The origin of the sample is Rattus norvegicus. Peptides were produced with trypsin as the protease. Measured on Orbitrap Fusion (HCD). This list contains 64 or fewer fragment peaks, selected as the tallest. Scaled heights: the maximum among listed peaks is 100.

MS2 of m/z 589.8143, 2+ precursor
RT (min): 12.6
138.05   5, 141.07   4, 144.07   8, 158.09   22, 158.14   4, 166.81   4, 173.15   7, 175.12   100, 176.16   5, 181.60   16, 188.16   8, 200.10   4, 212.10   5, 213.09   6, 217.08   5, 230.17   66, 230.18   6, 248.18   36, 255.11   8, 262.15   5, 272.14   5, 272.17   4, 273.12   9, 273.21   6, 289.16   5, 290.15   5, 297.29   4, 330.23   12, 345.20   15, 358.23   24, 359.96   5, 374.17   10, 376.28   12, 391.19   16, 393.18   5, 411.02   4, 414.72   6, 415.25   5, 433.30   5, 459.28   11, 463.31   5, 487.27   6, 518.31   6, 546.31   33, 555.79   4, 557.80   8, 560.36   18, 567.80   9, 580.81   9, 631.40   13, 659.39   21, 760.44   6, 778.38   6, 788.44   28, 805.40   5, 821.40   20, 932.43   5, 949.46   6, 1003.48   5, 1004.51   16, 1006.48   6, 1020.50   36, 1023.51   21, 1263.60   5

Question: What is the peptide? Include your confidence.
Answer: (tmt)-QTSIETDR, probability 99%

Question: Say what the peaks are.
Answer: 175.12 [y1]; 230.17 [whole tag]; 546.31 [b3]; 788.44 [b5]; 358.23 [b1]; 158.09 [y1-NH3]; 659.39 [b4]; 821.40 [y7]; 1004.51 [b7]; 391.19 [y3]; 631.40 [a4]; 330.23 [a1]; 459.28 [b2]; 374.17 [y3-NH3]; 273.12 [y2-NH3]; 580.81 [precursor-H2O^2]; 760.44 [a5]; 518.31 [a3]; 217.08 [TD internal]; 272.14 [y2-H2O]; 290.15 [y2]

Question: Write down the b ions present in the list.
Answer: b1, b2, b3, b4, b5 and b7.

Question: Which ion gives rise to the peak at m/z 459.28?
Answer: m/z 459.28, ion b2, the first 2 residues (QT), charge 1+.

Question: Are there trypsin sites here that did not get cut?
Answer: None.